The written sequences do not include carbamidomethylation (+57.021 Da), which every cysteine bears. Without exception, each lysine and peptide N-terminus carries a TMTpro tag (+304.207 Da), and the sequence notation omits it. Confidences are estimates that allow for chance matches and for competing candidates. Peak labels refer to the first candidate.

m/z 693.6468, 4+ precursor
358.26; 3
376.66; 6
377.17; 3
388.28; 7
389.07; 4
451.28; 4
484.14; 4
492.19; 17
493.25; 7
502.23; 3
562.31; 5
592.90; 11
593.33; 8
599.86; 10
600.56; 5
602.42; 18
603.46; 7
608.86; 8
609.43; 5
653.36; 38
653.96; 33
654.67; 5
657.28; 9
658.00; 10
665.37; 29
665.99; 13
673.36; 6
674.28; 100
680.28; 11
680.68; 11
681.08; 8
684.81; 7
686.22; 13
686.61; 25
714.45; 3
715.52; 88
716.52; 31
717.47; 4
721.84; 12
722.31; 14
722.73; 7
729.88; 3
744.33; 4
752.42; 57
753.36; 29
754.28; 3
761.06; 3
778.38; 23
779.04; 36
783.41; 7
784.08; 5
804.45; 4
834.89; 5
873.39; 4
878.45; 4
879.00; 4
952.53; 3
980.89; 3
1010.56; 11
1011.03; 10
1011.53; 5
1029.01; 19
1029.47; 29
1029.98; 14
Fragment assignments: 492.19 [y4], 752.42 [y6 +PY], 592.90 [y7^2 +K], 722.31 [y9^2 +EE], 778.38 [y10^2 +I], 878.45 [y12^2 +SL], 653.96 [y14^3 +GM[Oxidation]], 1029.47 [y15^2 +P], 686.61 [y15^3], 602.42 [b3 +LLA], 715.52 [b4 +I], 665.37 [b10^2], 1010.56 [b13^2 +EEK], 599.86 [b9-H2O^2], 493.25 [y4 iso1], 603.46 [b3 iso1], 716.52 [b4 iso1], 753.36 [y6 iso1]
Peptide: LLAIPGM[Oxidation]SLIEEKPYPGYR
P(correct): 0.90
Other candidates: ILAIPGM[Oxidation]SLIEEKPYPGYR, 0.05
Formula: C116[13C]14H209N25[15N]4O34S
Precursor mass error: -0.3 ppm
Intensity explained: 49%
Backbone bonds with an ion: 9 of 18
Observed mass: 2770.558 Da
Residues the ladder does not order: L1-A3, G6-M7, S8-L9, P14-Y15, P16-R19

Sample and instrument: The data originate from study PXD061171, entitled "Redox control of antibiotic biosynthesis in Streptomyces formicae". Origin (species): Streptomyces formicae. Sample details: material: whole-cell biomass; medium: SFM agar; time: 5 days growth. Proteolytic enzyme: trypsin. Acquired on Orbitrap Eclipse with CID. Low-resolution MS/MS; allow 0.5 m/z on fragment masses.